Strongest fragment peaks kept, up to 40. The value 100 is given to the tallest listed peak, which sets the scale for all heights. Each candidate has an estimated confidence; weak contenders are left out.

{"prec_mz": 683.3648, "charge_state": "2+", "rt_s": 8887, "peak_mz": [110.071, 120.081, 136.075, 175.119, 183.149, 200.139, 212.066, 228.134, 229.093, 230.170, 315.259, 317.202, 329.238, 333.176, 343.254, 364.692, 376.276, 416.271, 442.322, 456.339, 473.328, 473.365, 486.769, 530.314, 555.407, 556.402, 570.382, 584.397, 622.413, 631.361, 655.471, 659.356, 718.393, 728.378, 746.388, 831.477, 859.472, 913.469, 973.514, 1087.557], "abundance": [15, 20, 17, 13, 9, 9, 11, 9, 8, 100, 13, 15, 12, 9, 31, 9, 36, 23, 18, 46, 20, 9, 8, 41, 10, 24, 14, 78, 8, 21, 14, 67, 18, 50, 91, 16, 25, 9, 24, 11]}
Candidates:
1) (tmt)-SVNESLNNLF [high, 99%]
Mods: a TMT 6/10/11-plex tag on the N-terminus
Share of listed intensity explained: 53%
Bond coverage: 8 of 9
Peptide ends: one end was not made by the enzyme
Matched peaks:
b1 317.202
b2 416.271
b3 530.314
b4 659.356
b5 746.388
b6 859.472
b7 973.514
b8 1087.557
b5-H2O 728.378
a4 631.361
a5 718.393
a6 831.477
Imm-F 120.081
cleaved tag 230.170

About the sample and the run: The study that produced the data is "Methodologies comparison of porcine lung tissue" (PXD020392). The sample material stems from Sus scrofa domesticus. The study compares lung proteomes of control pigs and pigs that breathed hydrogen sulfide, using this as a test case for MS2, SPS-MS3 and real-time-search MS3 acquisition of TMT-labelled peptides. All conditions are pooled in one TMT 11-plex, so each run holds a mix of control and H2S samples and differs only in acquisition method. Digestion was done with trypsin. Fragmentation: HCD; instrument: Orbitrap Fusion Lumos.